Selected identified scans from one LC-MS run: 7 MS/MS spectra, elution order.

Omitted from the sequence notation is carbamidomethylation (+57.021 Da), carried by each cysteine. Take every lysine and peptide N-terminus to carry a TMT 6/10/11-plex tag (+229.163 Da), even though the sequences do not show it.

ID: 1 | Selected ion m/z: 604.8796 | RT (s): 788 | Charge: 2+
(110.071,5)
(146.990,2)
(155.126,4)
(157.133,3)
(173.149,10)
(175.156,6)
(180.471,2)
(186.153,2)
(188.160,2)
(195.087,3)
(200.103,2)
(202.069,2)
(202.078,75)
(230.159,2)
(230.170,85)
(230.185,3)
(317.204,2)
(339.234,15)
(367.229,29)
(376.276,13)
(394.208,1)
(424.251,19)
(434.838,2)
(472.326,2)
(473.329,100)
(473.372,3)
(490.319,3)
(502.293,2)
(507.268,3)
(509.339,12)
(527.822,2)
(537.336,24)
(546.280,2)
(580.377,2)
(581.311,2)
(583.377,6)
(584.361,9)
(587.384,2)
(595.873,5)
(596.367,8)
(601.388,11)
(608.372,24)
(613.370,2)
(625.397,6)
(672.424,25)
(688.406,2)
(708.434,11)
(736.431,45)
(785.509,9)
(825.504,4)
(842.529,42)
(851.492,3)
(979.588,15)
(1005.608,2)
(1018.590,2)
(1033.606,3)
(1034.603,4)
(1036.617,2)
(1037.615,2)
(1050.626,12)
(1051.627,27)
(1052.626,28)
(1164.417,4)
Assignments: y1 +K at 376.276, y2 +P at 473.329, y3 +Q at 601.388, y4 +A at 672.424, y5 +I at 785.509, y6 +G at 842.529, b1 +H at 367.229, b2 +G at 424.251, b3 +I at 537.336, b4 +A at 608.372, b5 +Q at 736.431, y3-H2O at 583.377, y3-NH3 at 584.361, y6-NH3 at 825.504, a1 at 339.234, a3 at 509.339, a4 at 580.377, a5 at 708.434, p-H2O++ at 595.873, p-NH3++ at 596.367, internal AQ at 200.103, imm H at 110.071, tag ion at 230.170
Best candidate: HGIAQPK (prob. 99%)
Explained intensity: 67%

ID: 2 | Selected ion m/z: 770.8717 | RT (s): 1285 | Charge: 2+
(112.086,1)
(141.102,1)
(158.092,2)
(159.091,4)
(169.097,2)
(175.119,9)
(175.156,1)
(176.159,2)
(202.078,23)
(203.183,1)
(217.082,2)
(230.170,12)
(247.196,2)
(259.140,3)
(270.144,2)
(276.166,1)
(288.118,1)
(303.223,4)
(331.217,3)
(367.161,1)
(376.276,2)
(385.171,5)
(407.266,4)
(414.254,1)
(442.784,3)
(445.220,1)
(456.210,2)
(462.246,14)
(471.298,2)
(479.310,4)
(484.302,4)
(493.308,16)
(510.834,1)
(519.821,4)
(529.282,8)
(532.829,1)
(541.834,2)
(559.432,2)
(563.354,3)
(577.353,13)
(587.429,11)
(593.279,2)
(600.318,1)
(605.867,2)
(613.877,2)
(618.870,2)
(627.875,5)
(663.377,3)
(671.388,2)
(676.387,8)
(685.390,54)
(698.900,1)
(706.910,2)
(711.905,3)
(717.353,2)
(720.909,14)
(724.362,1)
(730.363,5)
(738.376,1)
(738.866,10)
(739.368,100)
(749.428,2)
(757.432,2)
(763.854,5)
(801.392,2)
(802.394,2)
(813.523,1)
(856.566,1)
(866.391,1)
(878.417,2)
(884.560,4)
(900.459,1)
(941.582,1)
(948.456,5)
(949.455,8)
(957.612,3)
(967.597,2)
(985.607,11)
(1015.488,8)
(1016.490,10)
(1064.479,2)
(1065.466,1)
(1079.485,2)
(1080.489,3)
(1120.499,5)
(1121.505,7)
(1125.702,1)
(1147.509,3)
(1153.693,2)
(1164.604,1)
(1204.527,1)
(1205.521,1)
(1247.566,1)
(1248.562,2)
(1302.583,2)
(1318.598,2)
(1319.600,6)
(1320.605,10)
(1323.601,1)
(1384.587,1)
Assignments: y1 +R at 175.119, y2 +T at 276.166, y3 +W at 462.246, y8 at 948.456, b1 +T at 331.217, b3 +M[Oxidation]D at 593.279, b8 at 1079.485, y1-NH3 at 158.092, y2-NH3 at 259.140, y3-NH3 at 445.220, b2-CH4SO at 414.254, b3-CH4SO at 529.282, b4-CH4SO at 600.318, b6-CH4SO at 801.392, b7-CH4SO at 900.459, b8-CH4SO at 1015.488, a1 at 303.223, p-CH4SO++ at 738.866, imm R-NH3 at 112.086, imm W at 159.091, tag ion at 230.170, b6-CH4SO isotope at 802.394, b8-CH4SO isotope at 1016.490, b8 isotope at 1080.489
Best candidate: TM[Oxidation]DASNVDWTR (prob. 90%)
Explained intensity: 21%

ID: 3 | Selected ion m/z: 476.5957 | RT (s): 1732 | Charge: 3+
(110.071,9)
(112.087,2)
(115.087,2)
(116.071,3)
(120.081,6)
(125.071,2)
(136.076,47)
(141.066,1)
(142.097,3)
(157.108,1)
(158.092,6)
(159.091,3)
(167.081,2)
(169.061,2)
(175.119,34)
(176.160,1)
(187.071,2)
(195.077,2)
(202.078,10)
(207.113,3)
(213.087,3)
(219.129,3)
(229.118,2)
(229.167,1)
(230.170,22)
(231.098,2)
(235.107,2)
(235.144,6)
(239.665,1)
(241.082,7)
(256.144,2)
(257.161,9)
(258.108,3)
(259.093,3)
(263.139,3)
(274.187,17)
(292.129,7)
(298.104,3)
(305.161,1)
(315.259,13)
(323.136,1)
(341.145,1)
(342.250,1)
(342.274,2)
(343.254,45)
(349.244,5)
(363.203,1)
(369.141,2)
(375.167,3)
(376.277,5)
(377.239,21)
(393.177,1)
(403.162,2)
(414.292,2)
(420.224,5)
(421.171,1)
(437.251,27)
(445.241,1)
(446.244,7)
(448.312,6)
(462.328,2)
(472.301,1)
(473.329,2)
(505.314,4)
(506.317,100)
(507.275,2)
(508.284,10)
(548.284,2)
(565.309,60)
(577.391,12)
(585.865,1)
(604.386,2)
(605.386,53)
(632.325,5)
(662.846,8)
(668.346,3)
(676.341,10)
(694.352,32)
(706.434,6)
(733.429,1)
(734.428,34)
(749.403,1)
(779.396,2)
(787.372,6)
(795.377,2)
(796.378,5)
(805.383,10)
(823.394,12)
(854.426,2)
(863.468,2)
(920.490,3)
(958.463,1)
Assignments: y1 +R at 175.119, y2 +V at 274.187, y3 +Y at 437.251, y3++ at 219.129, y4 +A at 508.284, y5 +G at 565.309, y6 +E at 694.352, y7 +E at 823.394, b1 +I at 343.254, b2 +Y at 506.317, b3 +V at 605.386, b4 +E at 734.428, b5 +E at 863.468, b6 +G at 920.490, y1-H2O at 157.108, y1-NH3 at 158.092, y2-NH3 at 257.161, y3-NH3 at 420.224, y5-NH3 at 548.284, y6-H2O at 676.341, y7-H2O at 805.383, a1 at 315.259, a3 at 577.391, a4 at 706.434, internal EG-H2O at 169.061, internal EG at 187.071, internal AY-CO at 207.113, internal VE at 229.118, internal EE-CO at 231.098, internal AY at 235.107, internal YV-CO at 235.144, internal EE-H2O at 241.082, internal EGA at 258.108, internal EE at 259.093, internal YV at 263.139, internal GAY at 292.129, internal EGAY at 421.171, imm R-NH3 at 112.087, imm Y at 136.076, tag ion at 230.170
Best candidate: IYVEEGAYVR (prob. 99%)
Explained intensity: 79%

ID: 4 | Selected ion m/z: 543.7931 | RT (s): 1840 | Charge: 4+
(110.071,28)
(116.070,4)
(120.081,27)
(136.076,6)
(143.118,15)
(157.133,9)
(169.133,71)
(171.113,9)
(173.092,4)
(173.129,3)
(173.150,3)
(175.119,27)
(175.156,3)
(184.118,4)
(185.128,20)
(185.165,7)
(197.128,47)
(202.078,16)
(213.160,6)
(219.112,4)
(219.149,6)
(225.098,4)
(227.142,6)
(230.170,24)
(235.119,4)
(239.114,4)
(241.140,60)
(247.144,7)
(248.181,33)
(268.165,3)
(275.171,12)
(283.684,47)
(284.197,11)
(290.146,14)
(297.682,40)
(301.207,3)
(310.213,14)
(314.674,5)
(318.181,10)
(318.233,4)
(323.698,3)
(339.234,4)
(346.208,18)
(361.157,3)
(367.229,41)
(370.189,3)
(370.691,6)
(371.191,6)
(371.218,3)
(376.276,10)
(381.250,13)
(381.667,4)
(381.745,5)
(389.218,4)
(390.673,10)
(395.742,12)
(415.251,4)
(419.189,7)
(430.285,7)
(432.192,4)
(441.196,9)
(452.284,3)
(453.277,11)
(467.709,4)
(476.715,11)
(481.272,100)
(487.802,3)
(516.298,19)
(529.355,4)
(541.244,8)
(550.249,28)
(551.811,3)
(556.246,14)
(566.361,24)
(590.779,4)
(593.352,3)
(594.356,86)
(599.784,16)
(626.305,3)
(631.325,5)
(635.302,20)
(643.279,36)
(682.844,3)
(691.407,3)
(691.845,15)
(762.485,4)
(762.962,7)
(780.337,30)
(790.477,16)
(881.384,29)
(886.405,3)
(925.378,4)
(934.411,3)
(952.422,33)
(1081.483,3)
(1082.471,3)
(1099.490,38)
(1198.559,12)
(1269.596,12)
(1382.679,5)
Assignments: y1 +R at 175.119, y2 +D at 290.146, y3 +E at 419.189, y4 +H at 556.246, y5 +S at 643.279, y6 +H at 780.337, y6++ at 390.673, y7 +T at 881.384, y7++ at 441.196, y8 +A at 952.422, y8++ at 476.715, y9 +F at 1099.490, y9++ at 550.249, y10 +V at 1198.559, y10++ at 599.784, y11 +A at 1269.596, y11++ at 635.302, y12 +I at 1382.679, y12++ at 691.845, b1 +H at 367.229, b1++ at 184.118, b2 +N at 481.272, b2++ at 241.140, b3 +L at 594.356, b3++ at 297.682, b4 +P at 691.407, b4++ at 346.208, b5 +V at 790.477, b5++ at 395.742, b6++ +I at 452.284, b7++ +A at 487.802, y6-H2O++ at 381.667, y7-H2O++ at 432.192, y8-H2O at 934.411, y8-H2O++ at 467.709, y9-H2O at 1081.483, y9-NH3 at 1082.471, y9-H2O++ at 541.244, y10-H2O++ at 590.779, y12-H2O++ at 682.844, a1 at 339.234, a2 at 453.277, a3 at 566.361, a5 at 762.485, internal AV-CO at 143.118, internal IA-CO at 157.133, internal PV-CO at 169.133, internal AV at 171.113, internal AT at 173.092, internal IA at 185.128, internal VI-CO at 185.165, internal PV at 197.128, internal VI at 213.160, internal FA at 219.112, internal VF-CO at 219.149, internal HS at 225.098, internal TH at 239.114, internal VF at 247.144, internal VIA at 284.197, internal LPV at 310.213, internal AVF at 318.181, internal PVIA at 381.250, internal AVFA at 389.218, imm H at 110.071, imm F at 120.081, tag ion at 230.170
Best candidate: HNLPVIAVFATHSHEDR (prob. 99%)
Explained intensity: 82%

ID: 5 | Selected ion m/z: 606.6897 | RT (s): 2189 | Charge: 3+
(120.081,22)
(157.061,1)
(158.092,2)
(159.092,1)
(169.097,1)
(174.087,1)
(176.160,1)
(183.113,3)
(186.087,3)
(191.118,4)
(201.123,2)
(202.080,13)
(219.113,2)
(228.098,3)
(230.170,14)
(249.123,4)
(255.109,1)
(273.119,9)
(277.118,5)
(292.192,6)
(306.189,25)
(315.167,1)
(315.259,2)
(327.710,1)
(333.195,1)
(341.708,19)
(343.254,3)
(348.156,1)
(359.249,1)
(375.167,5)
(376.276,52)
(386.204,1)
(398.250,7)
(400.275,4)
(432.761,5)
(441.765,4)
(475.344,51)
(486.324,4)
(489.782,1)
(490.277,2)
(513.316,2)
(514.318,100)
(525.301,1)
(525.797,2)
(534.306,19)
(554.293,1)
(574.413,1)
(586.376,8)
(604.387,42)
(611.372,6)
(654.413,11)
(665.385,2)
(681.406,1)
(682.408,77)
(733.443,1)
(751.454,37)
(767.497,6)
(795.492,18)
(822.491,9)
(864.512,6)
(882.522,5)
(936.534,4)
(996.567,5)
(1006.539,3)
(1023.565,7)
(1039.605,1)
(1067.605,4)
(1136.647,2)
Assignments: y1 +K at 376.276, y2 +V at 475.344, y3 +E at 604.387, y4 +F at 751.454, y5 +A at 822.491, y6 +N at 936.534, y7 +S at 1023.565, y8 +I at 1136.647, b1 +L at 343.254, b2 +G at 400.275, b3 +N at 514.318, b4 +P at 611.372, b5 +A at 682.408, b6 +I at 795.492, b7 +S at 882.522, b8 +N at 996.567, b9 +A at 1067.605, y1-NH3 at 359.249, y3-H2O at 586.376, y4-H2O at 733.443, y7-NH3 at 1006.539, b5-NH3 at 665.385, b7-H2O at 864.512, a1 at 315.259, a3 at 486.324, a5 at 654.413, a6 at 767.497, a9 at 1039.605, internal NA-CO at 158.092, internal PA at 169.097, internal SN-CO at 174.087, internal IS-H2O at 183.113, internal NA at 186.087, internal AF-CO at 191.118, internal IS at 201.123, internal SN at 202.080, internal AF at 219.113, internal FE-CO at 249.123, internal SNA-H2O at 255.109, internal SNA at 273.119, internal FE at 277.118, internal ISN at 315.167, internal AFE at 348.156, internal AISN at 386.204, internal PAISNA at 554.293, imm F at 120.081, tag ion at 230.170
Best candidate: LGNPAISNAFEVK (prob. 99%)
Explained intensity: 84%

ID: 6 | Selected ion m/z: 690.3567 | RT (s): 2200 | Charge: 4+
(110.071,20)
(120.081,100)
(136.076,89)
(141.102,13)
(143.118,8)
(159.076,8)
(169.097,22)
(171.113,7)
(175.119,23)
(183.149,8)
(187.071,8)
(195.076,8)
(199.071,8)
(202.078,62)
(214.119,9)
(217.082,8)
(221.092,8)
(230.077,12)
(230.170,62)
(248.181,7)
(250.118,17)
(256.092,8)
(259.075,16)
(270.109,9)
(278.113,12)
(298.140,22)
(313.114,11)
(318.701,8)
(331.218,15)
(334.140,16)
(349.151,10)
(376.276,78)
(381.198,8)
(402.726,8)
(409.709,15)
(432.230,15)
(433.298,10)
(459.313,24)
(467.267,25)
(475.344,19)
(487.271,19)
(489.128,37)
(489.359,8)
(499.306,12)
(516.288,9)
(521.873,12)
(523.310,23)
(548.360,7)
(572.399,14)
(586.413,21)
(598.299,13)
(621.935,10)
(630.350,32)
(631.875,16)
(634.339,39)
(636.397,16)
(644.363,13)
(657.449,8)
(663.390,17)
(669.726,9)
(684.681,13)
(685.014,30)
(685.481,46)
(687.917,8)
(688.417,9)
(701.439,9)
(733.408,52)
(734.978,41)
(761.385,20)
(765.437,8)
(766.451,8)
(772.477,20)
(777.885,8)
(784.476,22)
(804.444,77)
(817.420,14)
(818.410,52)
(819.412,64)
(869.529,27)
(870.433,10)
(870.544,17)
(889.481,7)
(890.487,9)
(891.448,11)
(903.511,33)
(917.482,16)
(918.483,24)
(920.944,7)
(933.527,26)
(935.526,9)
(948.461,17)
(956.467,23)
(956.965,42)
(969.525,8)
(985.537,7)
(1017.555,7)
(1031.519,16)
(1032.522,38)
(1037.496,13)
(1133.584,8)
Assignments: y1 +K at 376.276, y2 +M[Oxidation] at 523.310, y3 +L at 636.397, y3++ at 318.701, y4 +E at 765.437, y6 +PA at 933.527, y6++ at 467.267, b2 +QE at 487.271, b3 +F at 634.339, b4 +V at 733.408, b5 +A at 804.444, b6 +V at 903.511, b7 +N at 1017.555, y2-CH4SO at 459.313, y3-CH4SO at 572.399, y4-CH4SO at 701.439, y5-CH4SO at 772.477, y6-CH4SO at 869.529, internal PAE at 298.140, internal FGE at 334.140, imm F at 120.081, tag ion at 230.170
Best candidate: QEFVAVNDTFGESATPAELM[Oxidation]K (prob. 99%)
Explained intensity: 34%

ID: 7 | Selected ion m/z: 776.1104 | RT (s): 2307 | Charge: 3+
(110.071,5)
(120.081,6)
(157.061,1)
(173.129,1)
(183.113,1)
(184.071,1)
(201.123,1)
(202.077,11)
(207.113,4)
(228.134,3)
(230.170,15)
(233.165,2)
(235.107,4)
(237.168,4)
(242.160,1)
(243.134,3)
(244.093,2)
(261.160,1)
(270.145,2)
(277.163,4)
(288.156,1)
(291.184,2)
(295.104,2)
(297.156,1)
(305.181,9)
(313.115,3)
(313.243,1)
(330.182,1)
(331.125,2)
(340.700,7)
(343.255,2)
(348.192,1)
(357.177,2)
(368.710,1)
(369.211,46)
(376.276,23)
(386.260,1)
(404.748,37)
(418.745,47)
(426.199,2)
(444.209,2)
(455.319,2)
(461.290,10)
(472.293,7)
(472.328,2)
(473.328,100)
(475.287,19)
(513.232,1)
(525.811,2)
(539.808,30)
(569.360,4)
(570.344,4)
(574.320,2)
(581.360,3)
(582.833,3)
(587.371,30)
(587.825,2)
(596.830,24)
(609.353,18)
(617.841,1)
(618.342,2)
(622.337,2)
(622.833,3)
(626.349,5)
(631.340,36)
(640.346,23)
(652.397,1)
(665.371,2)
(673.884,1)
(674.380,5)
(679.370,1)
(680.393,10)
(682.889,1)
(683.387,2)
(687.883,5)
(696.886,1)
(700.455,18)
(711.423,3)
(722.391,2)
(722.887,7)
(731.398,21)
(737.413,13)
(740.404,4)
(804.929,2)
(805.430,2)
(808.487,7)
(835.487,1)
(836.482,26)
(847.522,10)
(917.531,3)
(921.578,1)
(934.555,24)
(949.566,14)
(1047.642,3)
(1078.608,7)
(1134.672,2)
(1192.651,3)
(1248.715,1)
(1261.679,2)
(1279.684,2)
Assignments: y1 +K at 376.276, y2 +P at 473.328, y2++ at 237.168, y3 +N at 587.371, y4 +L at 700.455, y5 +F at 847.522, y6 +S at 934.555, y7 +I at 1047.642, y8 +S at 1134.672, y9 +N at 1248.715, b1 +L at 343.255, b2 +E at 472.293, b3 +H at 609.353, b3++ at 305.181, b4 +A at 680.393, b4++ at 340.700, b5 +G at 737.413, b5++ at 369.211, b6 +V at 836.482, b6++ at 418.745, b7 +I at 949.566, b7++ at 475.287, b8 +E at 1078.608, b8++ at 539.808, b9 +N at 1192.651, b9++ at 596.830, b10 +S at 1279.684, b10++ at 640.346, b11++ +I at 696.886, b12++ +S at 740.404, y2-H2O at 455.319, y3-H2O at 569.360, y3-NH3 at 570.344, y6-NH3 at 917.531, b9-H2O++ at 587.825, b10-H2O at 1261.679, b10-H2O++ at 631.340, b11-H2O++ at 687.883, b12-H2O++ at 731.398, b13-H2O++ at 804.929, b13-NH3++ at 805.430, a3 at 581.360, a4 at 652.397, a6 at 808.487, a7 at 921.578, internal SI-CO at 173.129, internal SI-H2O at 183.113, internal SI at 201.123, internal SF-CO at 207.113, internal LN at 228.134, internal FL-CO at 233.165, internal SF at 235.107, internal IE at 243.134, internal EN at 244.093, internal FL at 261.160, internal SIS-H2O at 270.145, internal SIS at 288.156, internal ENS-H2O at 313.115, internal ISF-H2O at 330.182, internal ENS at 331.125, internal ISF at 348.192, internal IEN at 357.177, internal IENS at 444.209, imm H at 110.071, imm F at 120.081, tag ion at 230.170
Best candidate: LEHAGVIENSISFLNPK (prob. 99%)
Explained intensity: 85%

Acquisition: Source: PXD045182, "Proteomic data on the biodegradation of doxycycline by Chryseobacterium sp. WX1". Organism: Chryseobacterium sp. P567. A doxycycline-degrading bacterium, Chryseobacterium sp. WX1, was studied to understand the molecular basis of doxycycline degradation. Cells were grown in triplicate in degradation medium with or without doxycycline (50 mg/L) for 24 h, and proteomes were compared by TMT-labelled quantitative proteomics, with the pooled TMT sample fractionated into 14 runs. Sample conditions: strain: WX1; material: cells; time: 24 h; medium: doxycycline degradation medium. The digest was prepared with trypsin. Acquired on Orbitrap Exploris 480 with HCD.